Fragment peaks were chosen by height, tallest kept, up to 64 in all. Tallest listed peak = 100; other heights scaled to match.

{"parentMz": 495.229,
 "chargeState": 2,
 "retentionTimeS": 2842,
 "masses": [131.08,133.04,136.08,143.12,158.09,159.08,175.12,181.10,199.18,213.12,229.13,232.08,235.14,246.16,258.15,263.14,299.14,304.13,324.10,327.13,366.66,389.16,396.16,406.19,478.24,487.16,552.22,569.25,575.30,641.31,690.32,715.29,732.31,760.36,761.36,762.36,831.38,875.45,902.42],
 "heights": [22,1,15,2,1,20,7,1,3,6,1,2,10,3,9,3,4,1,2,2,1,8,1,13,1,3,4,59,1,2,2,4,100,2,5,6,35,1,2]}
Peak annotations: 131.08 [a2] | 133.04 [immonium C(cam)] | 136.08 [immonium Y] | 158.09 [y1-NH3] | 159.08 [b2] | 175.12 [y1] | 229.13 [y2-NH3] | 232.08 [internal C(cam)A] | 235.14 [internal VY-CO] | 246.16 [y2] | 258.15 [b3] | 263.14 [internal VY] | 299.14 [internal YY-CO] | 324.10 [internal YC(cam)] | 327.13 [internal YY] | 366.66 [y5^2+] | 389.16 [y3-NH3] | 406.19 [y3] | 487.16 [internal YYC(cam)] | 552.22 [y4-NH3] | 569.25 [y4] | 715.29 [y5-NH3] | 732.31 [y5] | 831.38 [y6] | 902.42 [y7]
Suggested sequence: SAVYYC(cam)AR
ID confidence: 0.99
Theoretical neutral mass: 988.4437 Da
Bond coverage: 7 of 7
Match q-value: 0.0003
Termini: one end was not made by the enzyme

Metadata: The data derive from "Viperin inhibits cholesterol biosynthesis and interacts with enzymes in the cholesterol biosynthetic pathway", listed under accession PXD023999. The material is from Homo sapiens. Recorded for this sample: strain: HEK293T; material: cells; genotype: 3x-FLAG empty vector; treatment: anti-FLAG pull-down; extract: anti-FLAG immunoprecipitation. Digestion was done with trypsin. Acquisition: HCD on Orbitrap Fusion.